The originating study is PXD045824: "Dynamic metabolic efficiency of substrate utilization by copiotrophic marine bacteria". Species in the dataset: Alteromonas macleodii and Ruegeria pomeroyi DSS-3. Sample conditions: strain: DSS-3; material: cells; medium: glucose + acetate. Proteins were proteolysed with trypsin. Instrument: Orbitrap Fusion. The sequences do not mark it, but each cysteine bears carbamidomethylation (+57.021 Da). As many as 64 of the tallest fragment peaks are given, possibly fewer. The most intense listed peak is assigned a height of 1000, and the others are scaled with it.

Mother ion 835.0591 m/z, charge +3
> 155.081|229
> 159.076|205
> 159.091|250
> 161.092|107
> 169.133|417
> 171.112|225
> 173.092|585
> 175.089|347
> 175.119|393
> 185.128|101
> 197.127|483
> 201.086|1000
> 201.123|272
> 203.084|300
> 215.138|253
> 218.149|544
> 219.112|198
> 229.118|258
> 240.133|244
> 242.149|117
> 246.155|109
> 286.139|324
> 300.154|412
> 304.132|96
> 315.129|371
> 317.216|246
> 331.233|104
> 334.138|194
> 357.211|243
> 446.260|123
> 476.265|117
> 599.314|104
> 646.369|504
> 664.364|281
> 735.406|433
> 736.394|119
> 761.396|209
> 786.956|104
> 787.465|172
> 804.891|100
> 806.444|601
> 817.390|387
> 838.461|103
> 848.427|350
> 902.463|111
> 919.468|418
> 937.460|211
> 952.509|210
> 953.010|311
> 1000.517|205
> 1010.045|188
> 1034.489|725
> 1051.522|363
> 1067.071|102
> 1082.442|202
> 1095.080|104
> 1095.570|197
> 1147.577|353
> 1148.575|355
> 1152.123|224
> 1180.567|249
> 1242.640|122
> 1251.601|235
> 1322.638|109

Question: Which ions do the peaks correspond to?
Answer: y2 +AK 218.149, y3 +V 317.216, y4 +E 446.260, y6 +FA 664.364, y7 +A 735.406, y8 +A 806.444, y10 +NM 1051.522, y11 +E 1180.567, y12 +A 1251.601, y13 +A 1322.638, b2 +AM 203.084, b3 +T 304.132, b11 1082.442, y2-NH3 201.123, y9-H2O 919.468, y10-NH3 1034.489, a2 175.089, VAA internal 242.149, AEV internal 300.154, AEN internal 315.129, DFA internal 334.138

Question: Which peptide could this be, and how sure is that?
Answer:
1) AMTDFASASAEVAAENMAAFAEVAK (0.90)
Likely interfering peptide: IEKPAAVEAFDAILDASDGIMVAR/3 at m/z 834.77, with y1 175.119, y2 246.155, y4 476.265, y6 646.369, y7 761.396, b8 838.461, y8 848.427, y11 1147.577, b12 1242.640